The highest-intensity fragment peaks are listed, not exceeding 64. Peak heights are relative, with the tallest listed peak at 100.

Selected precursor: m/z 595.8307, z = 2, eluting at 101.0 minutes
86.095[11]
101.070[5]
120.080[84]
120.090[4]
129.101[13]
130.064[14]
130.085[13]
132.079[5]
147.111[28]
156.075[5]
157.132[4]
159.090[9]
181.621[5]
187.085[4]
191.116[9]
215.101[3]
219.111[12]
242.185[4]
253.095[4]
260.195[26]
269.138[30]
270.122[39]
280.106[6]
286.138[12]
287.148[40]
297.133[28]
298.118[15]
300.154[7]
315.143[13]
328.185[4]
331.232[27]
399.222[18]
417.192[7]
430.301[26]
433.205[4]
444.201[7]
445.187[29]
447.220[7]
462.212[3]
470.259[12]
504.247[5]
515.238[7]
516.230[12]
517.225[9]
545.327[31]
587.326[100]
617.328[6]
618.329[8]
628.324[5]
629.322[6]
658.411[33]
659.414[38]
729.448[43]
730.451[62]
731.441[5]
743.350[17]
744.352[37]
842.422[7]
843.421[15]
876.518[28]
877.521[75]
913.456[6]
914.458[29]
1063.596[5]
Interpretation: QWFAIDVALK
Confidence: firm, 99%
Other possibilities: nothing close
Modified residues: none; Monoisotopic mass: 1189.6495 Da; Share of listed intensity explained: 53%; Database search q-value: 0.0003
What each peak is: 86.095 [immonium L/I], 101.070 [a1], 120.080 [immonium F], 129.101 [y1-H2O], 130.085 [y1-NH3], 147.111 [y1], 159.090 [immonium W], 191.116 [int. FA-CO], 215.101 [int. DV], 219.111 [int. FA], 242.185 [y2-H2O], 260.195 [y2], 286.138 [int. DVA], 287.148 [a2], 297.133 [b2-H2O], 298.118 [b2-NH3], 300.154 [int. AID], 315.143 [b2], 328.185 [int. IDV], 331.232 [y3], 399.222 [int. AIDV], 430.301 [y4], 444.201 [b3-H2O], 445.187 [b3-NH3], 447.220 [int. FAID], 462.212 [b3], 515.238 [b4-H2O], 545.327 [y5], 628.324 [b5-H2O], 658.411 [y6], 729.448 [y7], 743.350 [b6-H2O], 842.422 [b7-H2O], 876.518 [y8], 913.456 [b8-H2O]

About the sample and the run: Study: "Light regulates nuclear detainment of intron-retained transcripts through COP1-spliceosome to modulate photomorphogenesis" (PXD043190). Species sampled: Arabidopsis thaliana. Proteolytic enzyme: trypsin. MS2 spectra: HCD, acquired on Orbitrap Fusion.